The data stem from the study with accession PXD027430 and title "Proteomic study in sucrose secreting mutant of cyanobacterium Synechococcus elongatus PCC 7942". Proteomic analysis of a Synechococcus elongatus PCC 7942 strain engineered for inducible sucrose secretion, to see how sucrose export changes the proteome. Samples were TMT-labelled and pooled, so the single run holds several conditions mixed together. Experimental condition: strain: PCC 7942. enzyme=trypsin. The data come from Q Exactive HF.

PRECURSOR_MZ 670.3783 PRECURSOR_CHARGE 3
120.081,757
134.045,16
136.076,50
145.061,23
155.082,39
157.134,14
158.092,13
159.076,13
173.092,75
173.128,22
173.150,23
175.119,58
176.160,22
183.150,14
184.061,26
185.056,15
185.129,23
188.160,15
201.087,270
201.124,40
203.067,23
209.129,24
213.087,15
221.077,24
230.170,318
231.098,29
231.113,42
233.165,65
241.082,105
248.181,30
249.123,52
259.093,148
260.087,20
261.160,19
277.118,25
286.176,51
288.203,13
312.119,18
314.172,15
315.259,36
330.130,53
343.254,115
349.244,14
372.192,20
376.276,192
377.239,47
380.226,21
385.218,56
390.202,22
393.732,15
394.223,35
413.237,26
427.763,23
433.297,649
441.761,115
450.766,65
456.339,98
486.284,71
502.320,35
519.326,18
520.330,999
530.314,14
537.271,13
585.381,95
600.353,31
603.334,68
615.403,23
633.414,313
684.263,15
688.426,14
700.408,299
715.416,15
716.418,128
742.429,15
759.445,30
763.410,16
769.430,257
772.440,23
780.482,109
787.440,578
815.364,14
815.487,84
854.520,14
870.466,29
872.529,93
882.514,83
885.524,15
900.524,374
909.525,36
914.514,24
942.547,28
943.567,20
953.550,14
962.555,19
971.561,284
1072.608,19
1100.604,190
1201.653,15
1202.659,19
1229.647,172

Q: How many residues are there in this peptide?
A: Residue count: 14.

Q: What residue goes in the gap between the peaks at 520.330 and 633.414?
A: The residue matching the gap of 113.084 is leucine or isoleucine (L/I), residue mass 113.084.

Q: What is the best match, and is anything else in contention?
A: [+229.1629]-LLEDSLAEEFLSGK[+229.1629]
Estimated probability: 99%

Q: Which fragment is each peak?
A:
376.276 → y1
433.297 → y2
520.330 → y3
633.414 → y4
780.482 → y5
909.525 → y6
343.254 → b1
456.339 → b2
585.381 → b3
700.408 → b4
787.440 → b5
900.524 → b6
971.561 → b7
1100.604 → b8
1229.647 → b9
502.320 → y3-H2O
615.403 → y4-H2O
603.334 → y9-NH3++
769.430 → b5-H2O
882.514 → b6-H2O
953.550 → b7-H2O
315.259 → a1
759.445 → a5
872.529 → a6
943.567 → a7
1072.608 → a8
1201.653 → a9
145.061 → internal-SG
157.134 → internal-LA-CO
173.092 → internal-AE-CO
173.128 → internal-SL-CO
185.056 → internal-DS-H2O
185.129 → internal-LA
201.087 → internal-AE
201.124 → internal-SL
203.067 → internal-DS
231.098 → internal-EE-CO
233.165 → internal-FL-CO
241.082 → internal-EE-H2O
249.123 → internal-EF-CO
259.093 → internal-EE
261.160 → internal-FL
277.118 → internal-EF
312.119 → internal-AEE-H2O
314.172 → internal-LAE
330.130 → internal-AEE
372.192 → internal-EFL-H2O
390.202 → internal-EFL
120.081 → immonium F
230.170 → cleaved tag
1202.659 → a9 isotope

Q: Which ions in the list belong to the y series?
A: y1, y2, y3, y4, y5 and y6.

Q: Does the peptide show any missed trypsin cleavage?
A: There are none.

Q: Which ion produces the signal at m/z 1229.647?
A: The peak at m/z 1229.647 is b9: the first 9 residues (LLEDSLAEE), charge 1+.